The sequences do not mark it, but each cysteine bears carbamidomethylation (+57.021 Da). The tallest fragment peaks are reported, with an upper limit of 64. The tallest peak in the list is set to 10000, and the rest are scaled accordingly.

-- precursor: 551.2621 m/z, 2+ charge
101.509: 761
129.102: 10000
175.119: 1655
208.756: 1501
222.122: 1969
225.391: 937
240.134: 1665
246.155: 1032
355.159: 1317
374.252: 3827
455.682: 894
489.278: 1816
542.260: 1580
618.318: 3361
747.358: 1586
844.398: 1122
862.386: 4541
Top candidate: (pyro)-QKDEEDKAR
Reliability: 0.99
PTMs: cyclisation to pyroglutamate on the N-terminus | Calculated monoisotopic mass: 1100.5098 Da | Precursor mass error: -0.2 ppm | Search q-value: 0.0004 | From protein: AH receptor-interacting protein (AIP, O00170) | Species: Homo sapiens
Explained peaks: 175.119: y1, 222.122: b2-H2O, 240.134: b2, 246.155: y2, 355.159: b3, 374.252: y3, 489.278: y4, 542.260: precursor-H2O++, 618.318: y5, 747.358: y6, 862.386: y7

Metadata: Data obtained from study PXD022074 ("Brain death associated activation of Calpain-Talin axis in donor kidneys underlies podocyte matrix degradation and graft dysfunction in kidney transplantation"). Source organism: Homo sapiens. Recorded for this sample: run type: fraction series; material: kidney cortex biopsy, pooled; fraction: gel slice 16. Digested with trypsin. Mass spectrometer used: Q Exactive HF.